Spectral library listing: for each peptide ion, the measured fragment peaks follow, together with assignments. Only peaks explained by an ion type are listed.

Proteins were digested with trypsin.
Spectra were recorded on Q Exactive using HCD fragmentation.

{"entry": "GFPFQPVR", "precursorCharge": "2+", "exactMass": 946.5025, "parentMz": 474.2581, "m_z": [70.066,72.081,84.045,101.071,112.087,120.080,158.092,175.118,177.101,197.127,205.097,217.132,245.128,363.699,371.238,372.211,481.286,482.269,499.297,646.363,743.416], "height": [85,47,9,11,2,81,2,32,71,2,9,38,24,5,36,100,7,6,39,35,55], "ion": ["immonium P","immonium V","immonium Q-NH3","immonium Q","immonium R-NH3","immonium F","y1-NH3","y1","a2","internal-PV","b2","internal-FP-CO","internal-FP","y6-NH3++","y3","y6++","y4-H2O","y4-NH3","y4","y5","y6"]}
ID confidence: almost certain

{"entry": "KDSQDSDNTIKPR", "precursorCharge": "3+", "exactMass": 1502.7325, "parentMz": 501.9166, "m_z": [175.118,203.065,216.097,226.117,227.101,230.076,244.128,255.144,257.177,272.170,307.700,329.180,331.122,355.717,356.211,364.723,400.264,422.237,456.749,465.754,487.191,495.912,496.244,513.348,523.263,557.215,574.243,578.289,578.779,614.394,621.804,622.299,630.809,643.266,661.278,679.314,679.815,688.316,728.439,776.295,843.471,890.339,930.489,973.383,991.380,1028.493,1045.521], "height": [22,4,17,11,9,5,15,5,9,99,16,5,8,10,13,31,96,4,4,24,5,54,100,74,12,4,19,5,16,28,8,10,41,5,5,14,18,58,18,39,7,17,15,4,12,10,23], "ion": ["y1","internal-DS","internal-SQ","b2-H2O","b2-NH3","internal-DN","b2","y2-NH3","y4++","y2","y5++","internal-NTI","internal-DSQ","y6-H2O++","y6-NH3++","y6++","y3","y7++","y8-H2O++","y8++","b9-H2O++","p-H2O+++","p-NH3+++","y4","y9++","b5-NH3","b5","y10-H2O++","y10-NH3++","y5","y11-H2O++","y11-NH3++","y11++","b6-H2O","b6","y12-H2O++","y12-NH3++","y12++","y6","b7","y7","b8","y8","b9-H2O","b9","y9-NH3","y9"]}
ID confidence: almost certain

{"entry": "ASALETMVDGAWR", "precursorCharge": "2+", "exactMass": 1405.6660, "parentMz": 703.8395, "m_z": [102.055,131.081,141.065,157.133,159.076,159.091,175.118,185.128,212.102,215.137,230.112,243.133,244.091,272.160,314.171,315.201,343.159,343.196,361.194,401.202,454.225,472.234,489.255,555.275,573.286,604.281,686.311,695.331,834.387,935.437,1046.469,1064.477,1177.560], "height": [7,8,6,21,12,7,29,17,74,8,47,16,7,9,8,25,7,15,12,5,7,9,54,8,5,45,6,5,40,100,19,75,18], "ion": ["immonium E","a2","b2-H2O","internal-AL-CO","b2","immonium W","y1","internal-AL","b3-H2O","internal-LE-CO","b3","internal-LE","internal-DGA","internal-SAL","internal-ALE","a4","internal-VDGA","b4","y2","internal-SALE","b5-H2O","b5","y4","b6-H2O","b6","y5","b7-H2O","p-NH3++","y7","y8","b11","y9","y10"]}
ID confidence: almost certain

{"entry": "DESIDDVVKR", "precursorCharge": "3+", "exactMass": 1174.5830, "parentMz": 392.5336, "m_z": [84.045,84.081,86.097,88.040,102.055,112.087,158.092,175.118,217.081,245.074,251.178,303.212,308.691,366.207,385.255,402.281,422.745,466.263,501.349,599.349,616.374,731.400], "height": [17,17,100,13,12,4,4,31,40,10,4,4,7,17,26,9,12,25,9,10,11,38], "ion": ["immonium E-H2O","immonium K-NH3","immonium L/I","a1","immonium E","immonium R-NH3","y1-NH3","y1","a2","b2","y4++","y2","y5++","y6++","y3-NH3","y3","y7++","y8++","y4","y5-NH3","y5","y6"]}
ID confidence: almost certain